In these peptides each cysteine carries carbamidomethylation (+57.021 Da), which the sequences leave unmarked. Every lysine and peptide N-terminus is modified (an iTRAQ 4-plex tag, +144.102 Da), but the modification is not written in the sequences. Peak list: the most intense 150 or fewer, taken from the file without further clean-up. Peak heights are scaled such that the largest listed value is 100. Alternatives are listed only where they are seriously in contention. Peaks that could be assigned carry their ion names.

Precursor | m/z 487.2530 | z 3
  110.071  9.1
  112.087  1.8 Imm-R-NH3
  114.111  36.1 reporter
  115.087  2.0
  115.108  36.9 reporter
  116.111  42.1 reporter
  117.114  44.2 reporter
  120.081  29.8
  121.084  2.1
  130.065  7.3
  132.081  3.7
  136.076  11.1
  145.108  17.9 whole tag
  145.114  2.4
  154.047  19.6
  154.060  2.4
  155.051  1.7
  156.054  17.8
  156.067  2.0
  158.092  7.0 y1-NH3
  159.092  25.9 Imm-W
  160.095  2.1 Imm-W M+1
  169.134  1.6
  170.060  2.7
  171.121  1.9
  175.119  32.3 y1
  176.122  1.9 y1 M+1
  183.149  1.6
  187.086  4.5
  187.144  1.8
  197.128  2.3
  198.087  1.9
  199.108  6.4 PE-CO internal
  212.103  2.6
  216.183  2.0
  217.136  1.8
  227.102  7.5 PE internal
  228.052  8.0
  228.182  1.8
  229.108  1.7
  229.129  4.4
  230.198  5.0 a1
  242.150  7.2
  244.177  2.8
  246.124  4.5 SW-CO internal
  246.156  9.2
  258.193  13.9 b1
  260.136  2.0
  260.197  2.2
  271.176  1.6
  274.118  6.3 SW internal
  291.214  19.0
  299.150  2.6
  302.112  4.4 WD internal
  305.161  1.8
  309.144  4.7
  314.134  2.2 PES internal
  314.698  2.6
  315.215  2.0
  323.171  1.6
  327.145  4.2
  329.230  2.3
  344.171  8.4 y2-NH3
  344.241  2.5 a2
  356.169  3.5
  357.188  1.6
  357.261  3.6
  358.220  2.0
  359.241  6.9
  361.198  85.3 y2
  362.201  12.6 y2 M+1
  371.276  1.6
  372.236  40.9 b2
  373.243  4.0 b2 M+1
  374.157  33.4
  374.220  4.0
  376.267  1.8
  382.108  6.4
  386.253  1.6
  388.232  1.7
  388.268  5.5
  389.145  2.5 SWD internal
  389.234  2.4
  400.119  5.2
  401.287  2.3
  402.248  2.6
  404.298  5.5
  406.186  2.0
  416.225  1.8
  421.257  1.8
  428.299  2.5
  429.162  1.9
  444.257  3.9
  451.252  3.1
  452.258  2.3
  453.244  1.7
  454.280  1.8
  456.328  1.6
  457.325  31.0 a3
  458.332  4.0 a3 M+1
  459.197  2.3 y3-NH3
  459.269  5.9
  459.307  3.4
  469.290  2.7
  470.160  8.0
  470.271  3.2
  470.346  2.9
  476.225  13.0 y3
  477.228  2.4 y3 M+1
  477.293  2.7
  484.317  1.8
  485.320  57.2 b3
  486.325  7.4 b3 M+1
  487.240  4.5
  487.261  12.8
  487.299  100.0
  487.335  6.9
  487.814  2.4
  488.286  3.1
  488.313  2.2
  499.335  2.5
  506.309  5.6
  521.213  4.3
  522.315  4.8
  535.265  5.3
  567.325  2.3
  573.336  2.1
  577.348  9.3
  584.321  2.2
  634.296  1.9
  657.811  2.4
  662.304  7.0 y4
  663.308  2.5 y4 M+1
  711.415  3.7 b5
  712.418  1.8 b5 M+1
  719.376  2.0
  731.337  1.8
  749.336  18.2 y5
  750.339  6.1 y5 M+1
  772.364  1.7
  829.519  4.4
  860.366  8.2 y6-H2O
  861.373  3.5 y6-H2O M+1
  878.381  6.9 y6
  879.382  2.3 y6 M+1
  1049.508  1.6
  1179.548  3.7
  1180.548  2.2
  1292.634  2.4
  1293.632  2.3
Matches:
* LNLPESWDWR [99%]
PTMs: only the fixed ones
Formula: C65[13C]3H98N17[15N]O18
Calculated monoisotopic mass: 1458.7377 Da
Backbone bonds with an ion: 9 of 9
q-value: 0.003
Protein match: Dipeptidyl peptidase 1 (Ctsc, P97821)
Organism: Mus musculus
Precursor neutral mass: 1458.737 Da
Residues the ladder does not order: none

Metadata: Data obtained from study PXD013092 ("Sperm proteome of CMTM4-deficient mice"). Sample organism: Mus musculus. Recorded for this sample: material: sperm; itraq mix: Cmtm4 knockout and wild type. Proteins were cut into peptides with trypsin. Mass spectrometer used: Q Exactive.